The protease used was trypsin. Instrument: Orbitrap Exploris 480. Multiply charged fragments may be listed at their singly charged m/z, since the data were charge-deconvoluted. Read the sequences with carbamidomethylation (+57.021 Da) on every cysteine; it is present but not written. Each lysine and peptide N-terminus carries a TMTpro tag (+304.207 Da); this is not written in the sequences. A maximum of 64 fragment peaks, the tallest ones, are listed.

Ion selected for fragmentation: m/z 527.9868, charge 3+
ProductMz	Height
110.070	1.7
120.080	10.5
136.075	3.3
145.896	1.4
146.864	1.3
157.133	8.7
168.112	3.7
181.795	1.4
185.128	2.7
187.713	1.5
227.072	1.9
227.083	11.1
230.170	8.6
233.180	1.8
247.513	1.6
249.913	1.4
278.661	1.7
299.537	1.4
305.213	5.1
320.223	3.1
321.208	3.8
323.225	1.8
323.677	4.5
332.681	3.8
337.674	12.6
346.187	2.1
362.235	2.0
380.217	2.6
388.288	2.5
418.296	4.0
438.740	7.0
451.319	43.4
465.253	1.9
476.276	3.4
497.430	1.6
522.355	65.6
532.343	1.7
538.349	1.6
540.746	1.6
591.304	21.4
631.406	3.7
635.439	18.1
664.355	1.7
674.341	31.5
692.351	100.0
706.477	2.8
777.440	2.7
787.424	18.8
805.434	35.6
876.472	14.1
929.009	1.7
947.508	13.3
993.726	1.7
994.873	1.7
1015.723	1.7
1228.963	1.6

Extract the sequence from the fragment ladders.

Precursor neutral mass is 1580.939 Da (m/z 527.9868, charge state 3+).

Starting from water plus a proton (19.018), the y series reads from the C-terminus:
y1 451.319: +432.301 = K(+304.21)
y2 522.355: +71.036 = A
y3 635.439: +113.084 = L/I
y4 706.477: +71.038 = A
The whole peptide (MH+) lies 875.47 above the last y ion, matching an unassigned stretch

The b ions, taken from the N-terminus, build up from a proton (1.007):
b1 362.235: +361.228 = G with the terminal +304.21
b 476.276: +114.041 = a mass that would fit N, or G + G
b 591.304: +115.028 = D
b 692.351: +101.047 = T
b 805.434: +113.083 = L/I
b 876.472: +71.038 = A
b 947.508: +71.036 = A
Taking water and the last b ion from MH+ leaves 616.43 = an unassigned stretch

So far the sequence reads G<114.041>DTLAALAK, with masses in place of the unread parts. L is written for L/I.

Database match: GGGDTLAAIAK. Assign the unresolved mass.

114.041 = GG (calculated 114.043)
Calculated mass 1580.938 Da; observed 1580.939 Da.

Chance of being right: 0.99
Identified fragments:
157.133: LA-CO internal
185.128: LA internal
305.213: tag ion
362.235: b1
451.319: y1
476.276: b3
522.355: y2
591.304: b4
635.439: y3
664.355: a5
674.341: b5-H2O
692.351: b5
706.477: y4
777.440: a6
787.424: b6-H2O
805.434: b6
876.472: b7
947.508: b8